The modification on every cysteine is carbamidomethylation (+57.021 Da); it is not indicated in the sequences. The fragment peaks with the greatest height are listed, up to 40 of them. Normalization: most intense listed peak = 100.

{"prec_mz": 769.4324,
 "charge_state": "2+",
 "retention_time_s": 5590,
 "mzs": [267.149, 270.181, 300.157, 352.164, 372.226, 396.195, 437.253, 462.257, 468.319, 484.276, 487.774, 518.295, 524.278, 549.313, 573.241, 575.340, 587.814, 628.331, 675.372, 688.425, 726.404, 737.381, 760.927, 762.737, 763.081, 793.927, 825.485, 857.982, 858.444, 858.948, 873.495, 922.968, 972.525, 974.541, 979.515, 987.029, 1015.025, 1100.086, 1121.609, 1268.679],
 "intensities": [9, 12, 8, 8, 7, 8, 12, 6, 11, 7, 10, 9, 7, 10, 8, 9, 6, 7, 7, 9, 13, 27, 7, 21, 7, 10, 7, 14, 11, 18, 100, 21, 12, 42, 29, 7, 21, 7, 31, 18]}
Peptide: GLVFFTPNINIFR
Estimated confidence: high, 90%
Molecular formula: C75H112N18O17
Calculated monoisotopic mass: 1536.8453 Da
Precursor error: +3.2 ppm
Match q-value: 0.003
Specificity: one end was not made by the enzyme
Ions assigned:
b3 270.181
FFT internal 396.195
y7++ 437.253
y8++ 487.774
y4 549.313
y11-H2O++ 675.372
b8-H2O 858.444
y7 873.495
b9-NH3 972.525
y8 974.541
y9 1121.609
y10 1268.679

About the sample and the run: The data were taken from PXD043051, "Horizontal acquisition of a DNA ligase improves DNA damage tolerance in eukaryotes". Organism(s): Adineta vaga. The sample: material: whole animal soluble protein extract. Proteins were digested with trypsin. Instrument used: timsTOF Pro.